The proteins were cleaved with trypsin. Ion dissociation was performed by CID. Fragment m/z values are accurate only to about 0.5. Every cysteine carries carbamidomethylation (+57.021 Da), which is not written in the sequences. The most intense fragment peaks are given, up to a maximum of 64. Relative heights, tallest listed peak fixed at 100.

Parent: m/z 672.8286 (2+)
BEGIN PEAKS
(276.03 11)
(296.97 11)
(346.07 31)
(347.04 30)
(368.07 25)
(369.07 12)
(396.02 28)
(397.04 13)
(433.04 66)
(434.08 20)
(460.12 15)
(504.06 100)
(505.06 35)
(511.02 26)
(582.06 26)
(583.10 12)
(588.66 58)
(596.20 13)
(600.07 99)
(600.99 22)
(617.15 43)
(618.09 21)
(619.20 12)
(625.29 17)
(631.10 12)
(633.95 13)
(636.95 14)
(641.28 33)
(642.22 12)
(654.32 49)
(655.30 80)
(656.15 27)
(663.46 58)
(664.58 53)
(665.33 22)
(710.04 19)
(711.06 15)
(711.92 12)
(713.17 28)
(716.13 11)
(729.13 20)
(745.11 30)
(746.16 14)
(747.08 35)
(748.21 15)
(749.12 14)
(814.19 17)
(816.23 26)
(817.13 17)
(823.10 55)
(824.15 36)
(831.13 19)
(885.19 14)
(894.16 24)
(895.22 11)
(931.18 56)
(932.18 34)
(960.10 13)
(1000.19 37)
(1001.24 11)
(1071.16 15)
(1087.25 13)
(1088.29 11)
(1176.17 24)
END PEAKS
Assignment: EQGVDAQIASGGGR
Est. probability: 99%
Modifications: none
Elemental formula: C53H89N19O22
Intensity explained: 47%
Ions assigned:
296.97 b3-H2O
346.07 y4
396.02 b4-H2O
433.04 y5
434.08 y5 iso1
504.06 y6
505.06 y6 iso1
511.02 b5-H2O
582.06 b6-H2O
600.07 b6
600.99 b6 iso1
617.15 y7
618.09 y7 iso1
663.46 parent-H2O(2+)
710.04 b7-H2O
745.11 y8
746.16 y8 iso1
816.23 y9
817.13 y9 iso1
894.16 b9-H2O
931.18 y10
932.18 y10 iso1
1087.25 y12
1088.29 y12 iso1